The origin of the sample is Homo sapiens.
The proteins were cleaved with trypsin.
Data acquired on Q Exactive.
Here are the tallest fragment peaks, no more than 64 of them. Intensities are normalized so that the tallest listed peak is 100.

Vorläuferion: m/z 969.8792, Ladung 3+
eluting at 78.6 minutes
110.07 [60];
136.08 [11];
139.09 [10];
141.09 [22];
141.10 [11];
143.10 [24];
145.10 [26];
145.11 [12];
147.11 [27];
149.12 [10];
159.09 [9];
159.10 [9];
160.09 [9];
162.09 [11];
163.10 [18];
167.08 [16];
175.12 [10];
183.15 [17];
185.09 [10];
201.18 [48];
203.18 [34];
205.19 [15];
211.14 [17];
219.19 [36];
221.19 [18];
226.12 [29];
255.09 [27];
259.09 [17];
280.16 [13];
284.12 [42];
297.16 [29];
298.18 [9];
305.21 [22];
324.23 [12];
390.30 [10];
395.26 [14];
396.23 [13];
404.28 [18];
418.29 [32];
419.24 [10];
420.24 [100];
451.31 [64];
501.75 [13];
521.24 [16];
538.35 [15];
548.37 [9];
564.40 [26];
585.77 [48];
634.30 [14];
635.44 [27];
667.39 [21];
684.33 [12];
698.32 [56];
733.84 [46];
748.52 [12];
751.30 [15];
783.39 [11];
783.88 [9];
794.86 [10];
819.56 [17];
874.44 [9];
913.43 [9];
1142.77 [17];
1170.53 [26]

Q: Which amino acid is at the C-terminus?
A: That is lysine (K).

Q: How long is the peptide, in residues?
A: 22 amino acid residues.

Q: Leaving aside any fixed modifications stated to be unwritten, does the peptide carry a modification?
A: Yes. To report: an iTRAQ 8-plex tag on the N-terminus and an iTRAQ 8-plex tag on K22.

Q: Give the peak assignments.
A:
m/z 451.31: y1 +K[iTRAQ8plex]
m/z 564.40: y2 +L
m/z 635.44: y3 +A
m/z 748.52: y4 +I
m/z 819.56: y5 +A
m/z 1142.77: y8 +PLI
m/z 420.24: b1 +[iTRAQ8plex]-D
m/z 913.43: b6
m/z 521.24: b7²⁺ +Q
m/z 1170.53: b8 +E
m/z 585.77: b8²⁺
m/z 634.30: b9²⁺ +P
m/z 698.32: b10²⁺ +Q
m/z 733.84: b11²⁺ +A
m/z 874.44: b14-H2O²⁺
m/z 167.08: PS-H2O internal
m/z 183.15: PL-CO internal
m/z 185.09: PS internal
m/z 211.14: PL internal
m/z 226.12: PQ internal
m/z 280.16: LSP-H2O internal
m/z 297.16: PQA internal
m/z 298.18: LSP internal
m/z 324.23: PLI internal
m/z 395.26: PLIA internal
m/z 396.23: PQAV internal
m/z 110.07: Imm-H

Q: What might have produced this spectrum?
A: [iTRAQ8plex]-DPSGHDQEPQAVLSPLIAIALK[iTRAQ8plex] (prob. 0.99)

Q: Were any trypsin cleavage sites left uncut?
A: Zero.

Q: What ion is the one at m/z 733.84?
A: m/z 733.84 is labelled b11²⁺, which refers to the first 11 residues (DPSGHDQEPQA), charge 2+.

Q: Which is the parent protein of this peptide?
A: Phosphoglucomutase-like protein 5 (PGM5, Q15124), residues 529 to 550.

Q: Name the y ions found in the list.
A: y1, y2, y3, y4, y5 and y8.